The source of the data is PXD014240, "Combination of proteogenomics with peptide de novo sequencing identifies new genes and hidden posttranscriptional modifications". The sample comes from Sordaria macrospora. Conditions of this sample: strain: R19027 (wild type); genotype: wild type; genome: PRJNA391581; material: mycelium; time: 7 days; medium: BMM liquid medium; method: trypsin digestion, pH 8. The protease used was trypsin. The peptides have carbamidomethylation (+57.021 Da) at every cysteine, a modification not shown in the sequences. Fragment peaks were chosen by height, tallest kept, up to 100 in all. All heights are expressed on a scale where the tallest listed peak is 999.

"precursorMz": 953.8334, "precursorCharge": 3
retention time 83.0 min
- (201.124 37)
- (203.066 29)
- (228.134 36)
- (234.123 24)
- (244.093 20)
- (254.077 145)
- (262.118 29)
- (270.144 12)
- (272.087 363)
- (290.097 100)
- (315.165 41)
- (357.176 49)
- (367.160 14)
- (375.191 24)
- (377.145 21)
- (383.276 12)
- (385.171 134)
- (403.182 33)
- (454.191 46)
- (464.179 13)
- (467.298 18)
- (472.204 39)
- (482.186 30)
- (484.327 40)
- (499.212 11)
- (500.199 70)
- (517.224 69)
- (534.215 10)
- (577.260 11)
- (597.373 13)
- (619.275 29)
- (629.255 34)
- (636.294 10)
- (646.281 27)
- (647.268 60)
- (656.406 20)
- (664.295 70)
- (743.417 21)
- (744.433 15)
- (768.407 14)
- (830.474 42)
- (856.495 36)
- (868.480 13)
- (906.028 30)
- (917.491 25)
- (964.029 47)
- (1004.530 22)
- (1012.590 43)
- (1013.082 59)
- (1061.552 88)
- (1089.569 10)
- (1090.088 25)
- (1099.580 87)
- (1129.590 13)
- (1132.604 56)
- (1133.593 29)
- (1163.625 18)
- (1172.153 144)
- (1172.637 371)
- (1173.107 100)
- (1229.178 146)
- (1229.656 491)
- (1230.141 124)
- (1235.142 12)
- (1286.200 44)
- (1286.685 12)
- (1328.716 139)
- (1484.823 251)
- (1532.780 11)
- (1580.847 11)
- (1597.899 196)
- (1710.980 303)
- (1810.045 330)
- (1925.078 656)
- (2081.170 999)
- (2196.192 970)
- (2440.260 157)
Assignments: 484.327 is y4; 656.406 is y6; 830.474 is y8; 917.491 is y9; 1004.530 is y10; 1061.552 is y11; 1132.604 is y12; 1328.716 is y14; 1484.823 is y15; 1597.899 is y16; 1710.980 is y17; 1810.045 is y18; 1925.078 is y19; 1012.590 is y20^2+; 2081.170 is y21; 2196.192 is y22; 1172.153 is y23^2+; 1229.178 is y24^2+; 203.066 is b2; 290.097 is b3; 403.182 is b4; 517.224 is b5; 664.295 is b6; 467.298 is y4-17; 1580.847 is y16-17; 1090.088 is y22-17^2+; 1163.625 is y23-17^2+; 2440.260 is y24-17; 272.087 is b3-18; 385.171 is b4-18; 499.212 is b5-18; 500.199 is b5-17; 646.281 is b6-18; 647.268 is b6-17; 636.294 is a6; 201.124 is int(SL); 228.134 is int(LN); 234.123 is int(NF-28); 262.118 is int(NF); 270.144 is int(ATP); 315.165 is int(SLN); 357.176 is int(SATP); 377.145 is int(NFD); 383.276 is int(IIR)
Likeliest peptide: DSSLNFDGVDVIIRPVAGSSSSATPIVR (near certain)
Modifications: none; Error: +0.3 ppm; Matched intensity: 75%; Cleavages seen: 20 of 27; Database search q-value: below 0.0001; From protein: Beige protein homolog 1 (SMACR_01350, A0A8S8ZYA7); Position in protein: 1238-1265; Taxon: Sordaria macrospora; Observed mass: 2858.478 Da; Residues the ladder does not order: D1-S2, P15-V16, A23-T24, P25-R28